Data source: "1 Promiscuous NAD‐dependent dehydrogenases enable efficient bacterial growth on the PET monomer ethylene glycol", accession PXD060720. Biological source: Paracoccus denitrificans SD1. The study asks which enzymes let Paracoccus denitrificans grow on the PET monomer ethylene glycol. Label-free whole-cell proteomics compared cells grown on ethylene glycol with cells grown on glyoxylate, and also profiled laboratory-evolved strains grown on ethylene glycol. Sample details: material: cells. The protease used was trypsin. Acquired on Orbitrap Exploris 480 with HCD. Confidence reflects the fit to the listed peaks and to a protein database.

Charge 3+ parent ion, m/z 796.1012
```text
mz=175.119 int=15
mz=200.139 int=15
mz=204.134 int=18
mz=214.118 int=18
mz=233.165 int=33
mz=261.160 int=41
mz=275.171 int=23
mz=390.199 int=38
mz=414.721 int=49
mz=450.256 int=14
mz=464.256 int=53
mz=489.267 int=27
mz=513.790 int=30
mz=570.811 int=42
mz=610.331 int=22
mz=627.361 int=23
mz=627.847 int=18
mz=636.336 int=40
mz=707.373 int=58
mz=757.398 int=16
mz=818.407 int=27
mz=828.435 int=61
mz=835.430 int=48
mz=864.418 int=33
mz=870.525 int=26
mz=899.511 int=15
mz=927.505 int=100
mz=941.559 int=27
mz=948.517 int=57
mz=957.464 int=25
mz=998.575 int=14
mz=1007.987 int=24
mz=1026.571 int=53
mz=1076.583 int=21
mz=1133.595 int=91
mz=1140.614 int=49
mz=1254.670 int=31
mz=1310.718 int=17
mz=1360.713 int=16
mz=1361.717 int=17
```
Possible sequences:
- PNRLEFAVVNLGQLQAFVDAGK 99%
Modifications: none
Calculated mass: 2385.2805 Da
Precursor error: +0.5 ppm
Intensity explained: 74%
Bonds covered: 16 of 21
Residues whose order the peaks leave open: P1-E5, G21-K22
Interpreted peaks: 204.134 y2 | 214.118 internal-VN | 275.171 y3 | 390.199 y4 | 414.721 b7^2 | 464.256 b8^2 | 489.267 y5 | 513.790 b9^2 | 570.811 b10^2 | 610.331 b5 | 636.336 y6 | 707.373 y7 | 757.398 b6 | 818.407 y8-NH3 | 828.435 b7 | 835.430 y8 | 899.511 a8 | 927.505 b8 | 948.517 y9 | 998.575 a9 | 1026.571 b9 | 1133.595 y11 | 1140.614 b10 | 1310.718 b12 | 1360.713 y13 | 1361.717 y13+i